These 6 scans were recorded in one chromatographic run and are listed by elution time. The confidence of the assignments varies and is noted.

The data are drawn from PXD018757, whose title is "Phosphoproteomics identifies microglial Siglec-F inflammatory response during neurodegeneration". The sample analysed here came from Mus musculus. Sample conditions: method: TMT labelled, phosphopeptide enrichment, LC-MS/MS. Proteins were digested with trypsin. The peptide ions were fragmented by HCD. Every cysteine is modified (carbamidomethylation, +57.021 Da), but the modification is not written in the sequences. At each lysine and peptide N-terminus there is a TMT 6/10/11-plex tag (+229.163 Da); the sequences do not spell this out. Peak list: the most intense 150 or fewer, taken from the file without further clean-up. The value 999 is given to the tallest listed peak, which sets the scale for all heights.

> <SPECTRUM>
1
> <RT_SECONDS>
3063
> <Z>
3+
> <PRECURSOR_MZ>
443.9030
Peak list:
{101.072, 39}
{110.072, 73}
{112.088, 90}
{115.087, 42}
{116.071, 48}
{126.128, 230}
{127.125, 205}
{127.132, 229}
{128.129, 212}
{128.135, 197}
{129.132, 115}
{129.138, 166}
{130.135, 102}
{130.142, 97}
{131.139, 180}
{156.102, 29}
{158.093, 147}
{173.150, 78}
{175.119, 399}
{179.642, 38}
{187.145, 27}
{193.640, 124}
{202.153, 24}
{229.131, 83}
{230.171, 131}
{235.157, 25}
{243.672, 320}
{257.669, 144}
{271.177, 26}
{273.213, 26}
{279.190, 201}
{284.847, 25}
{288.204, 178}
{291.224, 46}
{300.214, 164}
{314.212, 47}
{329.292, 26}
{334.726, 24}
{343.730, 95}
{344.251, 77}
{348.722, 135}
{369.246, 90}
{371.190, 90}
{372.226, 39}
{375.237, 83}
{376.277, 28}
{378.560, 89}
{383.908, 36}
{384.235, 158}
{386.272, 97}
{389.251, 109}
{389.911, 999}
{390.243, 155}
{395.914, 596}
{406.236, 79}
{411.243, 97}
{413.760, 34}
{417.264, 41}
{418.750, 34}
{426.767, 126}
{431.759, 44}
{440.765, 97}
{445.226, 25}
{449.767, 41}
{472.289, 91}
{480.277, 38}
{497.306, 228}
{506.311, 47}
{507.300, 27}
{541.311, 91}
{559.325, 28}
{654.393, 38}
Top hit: RQLS(ph)M(ox)TLR (prob. 99%)
Order not fixed by the main ion series: S4-M5
Annotated peaks: 175.12 -> y1; 126.13 -> tag reporter; 127.13 -> tag reporter; 497.31 -> b2-17; 128.13 -> tag reporter; 127.13 -> tag reporter; 128.14 -> tag reporter; 131.14 -> tag reporter; 288.20 -> y2; 129.14 -> tag reporter; 158.09 -> y1-17; 257.67 -> b2^2; 348.72 -> b4-98^2; 230.17 -> tag ion; 193.64 -> b1^2; 129.13 -> tag reporter; 389.25 -> y3; 130.14 -> tag reporter; 386.27 -> b1; 130.14 -> tag reporter; 411.24 -> prec-98^3; 472.29 -> y4-64; 112.09 -> R-17 immonium; 314.21 -> b3^2; 101.07 -> Q immonium; 372.23 -> y3-17; 271.18 -> y2-17

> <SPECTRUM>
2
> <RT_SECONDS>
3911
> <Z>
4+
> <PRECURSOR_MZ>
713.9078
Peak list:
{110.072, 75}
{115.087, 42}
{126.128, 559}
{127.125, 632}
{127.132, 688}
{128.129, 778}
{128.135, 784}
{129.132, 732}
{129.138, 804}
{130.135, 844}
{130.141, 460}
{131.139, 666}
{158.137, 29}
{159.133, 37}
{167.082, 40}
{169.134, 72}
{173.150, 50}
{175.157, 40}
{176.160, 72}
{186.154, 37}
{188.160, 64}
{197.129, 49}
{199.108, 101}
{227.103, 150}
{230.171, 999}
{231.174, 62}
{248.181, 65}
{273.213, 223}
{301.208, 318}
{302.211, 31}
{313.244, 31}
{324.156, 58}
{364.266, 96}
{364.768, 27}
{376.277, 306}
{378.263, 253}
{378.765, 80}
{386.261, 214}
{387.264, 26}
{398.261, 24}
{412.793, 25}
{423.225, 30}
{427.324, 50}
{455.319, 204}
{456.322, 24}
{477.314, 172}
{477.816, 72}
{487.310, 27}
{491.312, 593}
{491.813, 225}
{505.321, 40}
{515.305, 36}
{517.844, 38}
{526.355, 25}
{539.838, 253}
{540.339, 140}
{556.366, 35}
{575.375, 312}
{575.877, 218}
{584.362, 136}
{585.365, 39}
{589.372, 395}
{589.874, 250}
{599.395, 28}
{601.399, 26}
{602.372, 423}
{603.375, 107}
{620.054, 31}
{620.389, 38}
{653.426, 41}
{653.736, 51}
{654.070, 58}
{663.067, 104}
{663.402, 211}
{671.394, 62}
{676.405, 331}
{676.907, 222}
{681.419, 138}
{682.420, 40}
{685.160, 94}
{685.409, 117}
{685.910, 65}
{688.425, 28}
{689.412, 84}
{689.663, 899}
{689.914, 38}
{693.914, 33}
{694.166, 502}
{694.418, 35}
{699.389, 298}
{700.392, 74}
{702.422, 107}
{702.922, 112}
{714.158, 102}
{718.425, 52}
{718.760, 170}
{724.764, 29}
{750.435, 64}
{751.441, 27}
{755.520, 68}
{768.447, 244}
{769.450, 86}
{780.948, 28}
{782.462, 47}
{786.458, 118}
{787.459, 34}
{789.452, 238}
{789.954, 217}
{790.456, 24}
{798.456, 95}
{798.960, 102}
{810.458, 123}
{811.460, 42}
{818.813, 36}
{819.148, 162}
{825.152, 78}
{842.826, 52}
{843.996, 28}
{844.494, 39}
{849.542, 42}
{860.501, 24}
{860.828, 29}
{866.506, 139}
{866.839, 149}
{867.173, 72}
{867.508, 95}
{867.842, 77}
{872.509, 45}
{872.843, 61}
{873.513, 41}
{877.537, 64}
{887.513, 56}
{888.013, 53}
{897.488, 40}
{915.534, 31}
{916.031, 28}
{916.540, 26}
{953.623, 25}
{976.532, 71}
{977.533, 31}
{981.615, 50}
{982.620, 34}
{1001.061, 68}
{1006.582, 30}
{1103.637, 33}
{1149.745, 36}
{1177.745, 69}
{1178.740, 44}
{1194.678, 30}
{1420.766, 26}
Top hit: APKPEPVPEPKEPS(ph)PEK (prob. 99%)
Order not fixed by the main ion series: P4-E5, P8-E9, P10-K11, P13-S14
Annotated peaks: 230.17 -> tag ion; 130.14 -> tag reporter; 129.14 -> tag reporter; 128.14 -> tag reporter; 128.13 -> tag reporter; 129.13 -> tag reporter; 127.13 -> tag reporter; 131.14 -> tag reporter; 127.13 -> tag reporter; 491.31 -> b5^2; 126.13 -> tag reporter; 130.14 -> tag reporter; 602.37 -> y3; 589.37 -> b7^2; 676.41 -> y8-98^2; 301.21 -> b1; 376.28 -> y1; 539.84 -> b6^2; 378.26 -> b3^2; 589.87 -> b7^2 M+1; 768.45 -> y5-98; 789.45 -> y10-98^2; 491.81 -> b5^2 M+1; 273.21 -> a1; 676.91 -> y8-98^2 M+1; 789.95 -> y10-98^2 M+1; 663.40 -> b12^3 M+1; 540.34 -> b6^2 M+1; 681.42 -> int PKPE; 584.36 -> y3-18; 810.46 -> int PEPKE; 702.92 -> b9^2 M+1; 702.42 -> b9^2; 603.38 -> y3 M+1; 663.07 -> b12^3; 769.45 -> y5-98 M+1; 689.41 -> prec-98^4; 378.77 -> b3^2 M+1; 1177.75 -> b7; 755.52 -> b3; 877.54 -> int PKPEPV; 671.39 -> y4-98; 231.17 -> tag ion M+1; 324.16 -> int PEP; 887.51 -> y12-98^2; 888.01 -> y12-98^2 M+1; 981.62 -> b5; 1178.74 -> b7 M+1; 811.46 -> int PEPKE M+1; 897.49 -> y6-98; 505.32 -> y2; 682.42 -> int PKPE M+1; 585.37 -> y3-18 M+1; 620.39 -> b11^3 M+1; 1149.75 -> a7; 694.42 -> b9-17^2 M+1; 982.62 -> b5 M+1; 693.91 -> b9-17^2; 302.21 -> b1 M+1; 620.05 -> b11^3; 423.23 -> int PEPV; 487.31 -> y2-18; 953.62 -> a5; 398.26 -> b2; 790.46 -> y10-98^2 M+2

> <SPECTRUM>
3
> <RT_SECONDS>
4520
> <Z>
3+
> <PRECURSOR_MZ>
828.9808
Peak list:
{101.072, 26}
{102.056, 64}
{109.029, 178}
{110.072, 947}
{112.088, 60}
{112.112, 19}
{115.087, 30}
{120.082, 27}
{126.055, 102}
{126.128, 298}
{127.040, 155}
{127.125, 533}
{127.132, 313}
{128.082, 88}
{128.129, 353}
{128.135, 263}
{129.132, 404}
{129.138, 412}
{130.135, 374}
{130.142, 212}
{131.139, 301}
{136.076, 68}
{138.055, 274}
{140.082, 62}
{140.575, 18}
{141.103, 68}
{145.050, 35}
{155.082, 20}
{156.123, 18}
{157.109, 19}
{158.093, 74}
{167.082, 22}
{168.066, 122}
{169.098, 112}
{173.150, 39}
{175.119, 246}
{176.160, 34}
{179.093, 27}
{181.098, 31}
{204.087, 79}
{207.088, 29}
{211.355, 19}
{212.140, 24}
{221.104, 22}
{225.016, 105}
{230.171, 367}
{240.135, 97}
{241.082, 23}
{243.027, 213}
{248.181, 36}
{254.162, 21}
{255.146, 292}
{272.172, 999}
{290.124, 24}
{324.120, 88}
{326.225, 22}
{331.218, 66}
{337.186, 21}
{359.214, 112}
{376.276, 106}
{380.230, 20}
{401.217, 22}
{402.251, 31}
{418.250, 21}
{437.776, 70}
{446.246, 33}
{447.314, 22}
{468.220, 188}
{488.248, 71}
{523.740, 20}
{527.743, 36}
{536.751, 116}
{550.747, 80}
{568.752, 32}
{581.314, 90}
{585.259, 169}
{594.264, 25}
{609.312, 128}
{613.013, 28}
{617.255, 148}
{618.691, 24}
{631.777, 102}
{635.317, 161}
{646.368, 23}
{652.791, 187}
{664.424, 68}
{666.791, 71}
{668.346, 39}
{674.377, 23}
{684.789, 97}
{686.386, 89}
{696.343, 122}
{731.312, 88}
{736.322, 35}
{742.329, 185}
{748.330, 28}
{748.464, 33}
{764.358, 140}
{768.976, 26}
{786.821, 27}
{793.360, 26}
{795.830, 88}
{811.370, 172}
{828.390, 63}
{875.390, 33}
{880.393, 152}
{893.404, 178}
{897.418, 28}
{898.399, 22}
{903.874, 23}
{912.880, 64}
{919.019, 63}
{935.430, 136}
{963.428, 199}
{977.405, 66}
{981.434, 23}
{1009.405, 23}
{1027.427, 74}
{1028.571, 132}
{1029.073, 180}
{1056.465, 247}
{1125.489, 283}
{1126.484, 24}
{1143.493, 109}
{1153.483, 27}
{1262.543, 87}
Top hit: ESYSDS(ph)M(ox)HS(ph)YEEFSEPR (prob. 99%)
Order not fixed by the main ion series: S6-S9
Annotated peaks: 272.17 -> y2; 110.07 -> H immonium; 127.13 -> tag reporter; 129.14 -> tag reporter; 129.13 -> tag reporter; 130.14 -> tag reporter; 230.17 -> tag ion; 128.13 -> tag reporter; 127.13 -> tag reporter; 131.14 -> tag reporter; 126.13 -> tag reporter; 255.15 -> y2-17; 1125.49 -> y9-98; 128.14 -> tag reporter; 1056.47 -> y8; 175.12 -> y1; 130.14 -> tag reporter; 893.40 -> y7; 811.37 -> b5; 635.32 -> y5; 880.39 -> b6-98; 764.36 -> y6; 609.31 -> b3; 696.34 -> b4; 359.21 -> b1; 631.78 -> y10-98^2; 581.31 -> a3; 1262.54 -> y10-98; 1027.43 -> b7-98; 158.09 -> y1-17; 488.25 -> y4; 136.08 -> Y immonium; 331.22 -> a1; 102.06 -> E immonium; 112.09 -> R-17 immonium; 668.35 -> a4; 446.25 -> b2; 875.39 -> y7-18; 120.08 -> F immonium; 793.36 -> b5-18; 1126.48 -> y9-98 M+1; 401.22 -> y3; 254.16 -> y2-18; 418.25 -> a2; 157.11 -> y1-18

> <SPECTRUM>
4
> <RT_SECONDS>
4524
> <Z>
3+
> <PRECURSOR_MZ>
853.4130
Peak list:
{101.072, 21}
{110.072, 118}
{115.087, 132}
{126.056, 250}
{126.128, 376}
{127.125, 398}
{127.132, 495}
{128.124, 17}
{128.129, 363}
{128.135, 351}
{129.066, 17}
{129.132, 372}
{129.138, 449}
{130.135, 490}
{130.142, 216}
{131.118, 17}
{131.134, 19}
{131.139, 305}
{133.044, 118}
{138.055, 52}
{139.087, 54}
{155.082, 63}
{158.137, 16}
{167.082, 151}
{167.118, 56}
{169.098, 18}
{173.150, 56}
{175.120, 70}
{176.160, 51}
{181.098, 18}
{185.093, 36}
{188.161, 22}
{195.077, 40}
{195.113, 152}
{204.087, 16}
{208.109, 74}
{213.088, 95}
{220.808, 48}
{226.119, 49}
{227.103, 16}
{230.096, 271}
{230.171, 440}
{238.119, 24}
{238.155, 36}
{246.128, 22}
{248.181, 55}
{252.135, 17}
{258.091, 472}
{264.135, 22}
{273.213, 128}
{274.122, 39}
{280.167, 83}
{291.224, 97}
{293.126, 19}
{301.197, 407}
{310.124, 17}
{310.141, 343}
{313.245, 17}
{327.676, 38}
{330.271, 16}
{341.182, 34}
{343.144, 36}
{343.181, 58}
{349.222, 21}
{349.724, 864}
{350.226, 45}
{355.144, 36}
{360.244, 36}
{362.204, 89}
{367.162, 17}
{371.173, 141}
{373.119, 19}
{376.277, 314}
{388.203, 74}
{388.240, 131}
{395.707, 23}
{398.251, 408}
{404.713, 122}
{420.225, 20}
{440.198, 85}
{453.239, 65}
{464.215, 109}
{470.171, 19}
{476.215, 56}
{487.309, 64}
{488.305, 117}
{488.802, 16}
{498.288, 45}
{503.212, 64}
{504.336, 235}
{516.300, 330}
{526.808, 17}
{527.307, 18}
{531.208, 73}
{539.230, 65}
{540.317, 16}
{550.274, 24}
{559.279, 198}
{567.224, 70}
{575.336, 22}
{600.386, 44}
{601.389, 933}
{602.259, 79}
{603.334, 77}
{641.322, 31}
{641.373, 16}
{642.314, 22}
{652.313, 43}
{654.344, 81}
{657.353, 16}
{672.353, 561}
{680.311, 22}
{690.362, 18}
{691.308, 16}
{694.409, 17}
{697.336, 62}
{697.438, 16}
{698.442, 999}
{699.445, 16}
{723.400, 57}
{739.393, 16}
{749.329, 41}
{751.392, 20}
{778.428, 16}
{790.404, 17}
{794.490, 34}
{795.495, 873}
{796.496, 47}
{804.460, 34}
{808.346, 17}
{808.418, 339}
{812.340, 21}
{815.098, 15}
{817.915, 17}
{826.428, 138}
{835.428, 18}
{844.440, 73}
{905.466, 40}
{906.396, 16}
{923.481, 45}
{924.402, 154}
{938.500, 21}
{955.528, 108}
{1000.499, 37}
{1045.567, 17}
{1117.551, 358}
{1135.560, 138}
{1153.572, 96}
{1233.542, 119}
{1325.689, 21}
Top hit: ASQSS(ph)PGPPDPCLCPPPQK (prob. 98%)
Order not fixed by the main ion series: A1-S2, S5-G7, P8-D10, P11-L13
Annotated peaks: 698.44 -> y4; 601.39 -> y3; 795.50 -> y5; 349.72 -> y4^2; 672.35 -> b5-98; 127.13 -> tag reporter; 130.14 -> tag reporter; 258.09 -> int PC; 129.14 -> tag reporter; 230.17 -> tag ion; 398.25 -> y5^2; 301.20 -> y3^2; 127.13 -> tag reporter; 126.13 -> tag reporter; 129.13 -> tag reporter; 128.13 -> tag reporter; 128.14 -> tag reporter; 310.14 -> int PPD; 516.30 -> b3; 376.28 -> y1; 131.14 -> tag reporter; 230.10 -> int PC-28; 504.34 -> y2; 130.14 -> tag reporter; 924.40 -> b7; 195.11 -> int PP; 371.17 -> int PCL; 1135.56 -> b10-98; 826.43 -> b7-98; 388.24 -> b2; 273.21 -> a1; 1233.54 -> b10; 133.04 -> C(cam) immonium; 488.31 -> a3; 464.22 -> int PGPPD; 955.53 -> y6; 213.09 -> int PD; 603.33 -> b4; 531.21 -> int PCLC; 567.22 -> int PPDPC; 487.31 -> y2-17; 155.08 -> int PG; 167.12 -> int PP-28; 226.12 -> int PQ; 796.50 -> y5 M+1; 350.23 -> y4^2 M+1; 498.29 -> b3-18; 923.48 -> b8-98; 274.12 -> int CL; 355.14 -> int CPP; 185.09 -> int PD-28; 360.24 -> a2; 680.31 -> int PPDPCL; 246.13 -> int CL-28; 575.34 -> a4; 101.07 -> Q immonium; 938.50 -> y6-17; 1325.69 -> y9; 420.23 -> int PPPQ; 470.17 -> int PDPC; 131.13 -> tag reporter; 373.12 -> int DPC; 817.92 -> y12^2; 128.12 -> tag reporter; 367.16 -> int GPPD; 252.14 -> int PGP; 699.45 -> y4 M+1; 906.40 -> b7-18

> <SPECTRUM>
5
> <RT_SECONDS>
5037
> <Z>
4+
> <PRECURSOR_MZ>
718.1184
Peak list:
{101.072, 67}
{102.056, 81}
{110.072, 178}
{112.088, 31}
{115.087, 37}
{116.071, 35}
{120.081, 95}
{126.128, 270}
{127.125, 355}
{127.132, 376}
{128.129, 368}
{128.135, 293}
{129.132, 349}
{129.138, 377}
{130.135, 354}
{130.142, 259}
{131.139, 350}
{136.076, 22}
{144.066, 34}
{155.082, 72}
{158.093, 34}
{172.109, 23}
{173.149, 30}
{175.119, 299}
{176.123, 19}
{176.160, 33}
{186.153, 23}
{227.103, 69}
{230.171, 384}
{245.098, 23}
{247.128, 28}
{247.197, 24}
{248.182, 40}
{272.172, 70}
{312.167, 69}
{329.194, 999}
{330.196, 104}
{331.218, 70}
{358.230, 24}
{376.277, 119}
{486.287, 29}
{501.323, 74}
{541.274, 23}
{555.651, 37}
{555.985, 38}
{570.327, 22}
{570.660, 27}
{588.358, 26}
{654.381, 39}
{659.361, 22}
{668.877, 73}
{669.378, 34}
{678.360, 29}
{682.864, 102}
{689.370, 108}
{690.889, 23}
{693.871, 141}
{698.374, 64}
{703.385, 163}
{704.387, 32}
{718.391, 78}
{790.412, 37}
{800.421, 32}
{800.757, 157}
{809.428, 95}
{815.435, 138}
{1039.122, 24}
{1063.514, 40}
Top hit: TLGSDSTGDTS(ph)EKELLRPDPGR (prob. 55%); alternatively TLGSDSTGDT(ph)SEKELLRPDPGR (prob. 30%)
Annotated peaks under the best match: 329.19 -> y3; 230.17 -> tag ion; 129.14 -> tag reporter; 127.13 -> tag reporter; 128.13 -> tag reporter; 127.13 -> tag reporter; 130.14 -> tag reporter; 131.14 -> tag reporter; 129.13 -> tag reporter; 175.12 -> y1; 128.14 -> tag reporter; 126.13 -> tag reporter; 130.14 -> tag reporter; 703.39 -> b5; 330.20 -> y3 M+1; 102.06 -> E immonium; 501.32 -> b3; 155.08 -> int PG; 331.22 -> b1; 312.17 -> y3-17; 1063.51 -> b9; 790.41 -> b6; 158.09 -> y1-17; 704.39 -> b5 M+1; 112.09 -> R-17 immonium; 588.36 -> b4; 541.27 -> y5; 176.12 -> y1 M+1

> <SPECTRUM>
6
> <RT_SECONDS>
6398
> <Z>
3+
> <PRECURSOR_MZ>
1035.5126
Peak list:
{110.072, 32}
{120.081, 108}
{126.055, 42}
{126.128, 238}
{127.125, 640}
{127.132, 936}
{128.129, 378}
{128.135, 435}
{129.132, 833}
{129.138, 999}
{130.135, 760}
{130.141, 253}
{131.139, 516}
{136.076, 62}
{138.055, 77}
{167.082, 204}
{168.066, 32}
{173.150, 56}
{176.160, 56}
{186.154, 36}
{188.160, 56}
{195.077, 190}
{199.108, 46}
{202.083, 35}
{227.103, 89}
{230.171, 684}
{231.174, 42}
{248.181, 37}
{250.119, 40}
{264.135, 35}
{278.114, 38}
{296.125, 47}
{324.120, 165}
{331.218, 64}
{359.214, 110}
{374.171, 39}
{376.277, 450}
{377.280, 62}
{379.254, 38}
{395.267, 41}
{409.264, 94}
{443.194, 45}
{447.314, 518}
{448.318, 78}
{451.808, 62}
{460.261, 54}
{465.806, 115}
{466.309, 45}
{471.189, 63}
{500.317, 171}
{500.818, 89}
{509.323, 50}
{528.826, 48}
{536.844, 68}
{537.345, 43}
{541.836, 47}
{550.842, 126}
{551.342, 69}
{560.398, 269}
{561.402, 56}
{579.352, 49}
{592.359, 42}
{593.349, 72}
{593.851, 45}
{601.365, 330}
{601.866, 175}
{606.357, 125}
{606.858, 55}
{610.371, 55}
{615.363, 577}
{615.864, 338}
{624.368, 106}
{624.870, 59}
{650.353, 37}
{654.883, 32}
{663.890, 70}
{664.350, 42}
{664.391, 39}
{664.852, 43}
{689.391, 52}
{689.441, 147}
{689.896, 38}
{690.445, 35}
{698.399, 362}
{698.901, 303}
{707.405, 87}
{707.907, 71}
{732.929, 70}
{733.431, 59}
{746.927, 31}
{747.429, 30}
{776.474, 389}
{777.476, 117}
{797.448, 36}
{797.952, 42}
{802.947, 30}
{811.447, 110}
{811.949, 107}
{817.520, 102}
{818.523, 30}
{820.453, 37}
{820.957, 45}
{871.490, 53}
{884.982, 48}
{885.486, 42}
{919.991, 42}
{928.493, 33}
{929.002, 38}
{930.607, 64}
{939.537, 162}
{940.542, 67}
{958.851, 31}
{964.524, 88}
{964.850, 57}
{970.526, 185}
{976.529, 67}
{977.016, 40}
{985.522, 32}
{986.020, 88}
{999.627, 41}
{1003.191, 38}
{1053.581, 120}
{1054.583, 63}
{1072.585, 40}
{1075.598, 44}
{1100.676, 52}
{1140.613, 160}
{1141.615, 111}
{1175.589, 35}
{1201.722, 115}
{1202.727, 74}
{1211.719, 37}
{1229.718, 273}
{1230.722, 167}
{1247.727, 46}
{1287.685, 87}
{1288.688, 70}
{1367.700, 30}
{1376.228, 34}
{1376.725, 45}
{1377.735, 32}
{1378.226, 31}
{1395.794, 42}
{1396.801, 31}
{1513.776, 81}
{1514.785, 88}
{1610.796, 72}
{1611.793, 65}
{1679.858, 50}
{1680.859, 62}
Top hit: ETKLS(ph)TEPS(ph)PEFSNYSEIAK (prob. 60%); alternatively ETKLST(ph)EPS(ph)PEFSNYSEIAK (prob. 35%)
Annotated peaks under the best match: 129.14 -> tag reporter; 127.13 -> tag reporter; 129.13 -> tag reporter; 130.14 -> tag reporter; 230.17 -> tag ion; 127.13 -> tag reporter; 615.36 -> b7-98^2; 447.31 -> y2; 131.14 -> tag reporter; 376.28 -> y1; 128.14 -> tag reporter; 776.47 -> y5; 128.13 -> tag reporter; 615.86 -> b7-98^2 M+1; 1229.72 -> b7-98; 560.40 -> y3; 130.14 -> tag reporter; 126.13 -> tag reporter; 500.32 -> b5-98^2; 1230.72 -> b7-98 M+1; 939.54 -> y6; 1140.61 -> y8; 689.44 -> y4; 550.84 -> b6-98^2; 1053.58 -> y7; 777.48 -> y5 M+1; 465.81 -> b4^2; 1141.62 -> y8 M+1; 359.21 -> b1; 120.08 -> F immonium; 817.52 -> b3; 409.26 -> b3^2; 500.82 -> b5-98^2 M+1; 227.10 -> int EP; 1514.79 -> y11 M+1; 1287.69 -> y9; 1513.78 -> y11; 448.32 -> y2 M+1; 1288.69 -> y9 M+1; 663.89 -> b8-98^2; 551.34 -> b6-98^2 M+1; 940.54 -> y6 M+1; 331.22 -> a1; 930.61 -> b4; 1054.58 -> y7 M+1; 377.28 -> y1 M+1; 136.08 -> Y immonium; 1680.86 -> y13-98 M+1; 561.40 -> y3 M+1; 460.26 -> b2; 1100.68 -> b6-98; 1679.86 -> y13-98; 199.11 -> int EP-28; 466.31 -> b4^2 M+1; 664.85 -> b7^2 M+1; 664.35 -> b7^2; 231.17 -> tag ion M+1; 999.63 -> b5-98; 250.12 -> int NY-28; 664.39 -> b8-98^2 M+1; 374.17 -> int PEF; 278.11 -> int NY; 690.45 -> y4 M+1; 202.08 -> int SN; 818.52 -> b3 M+1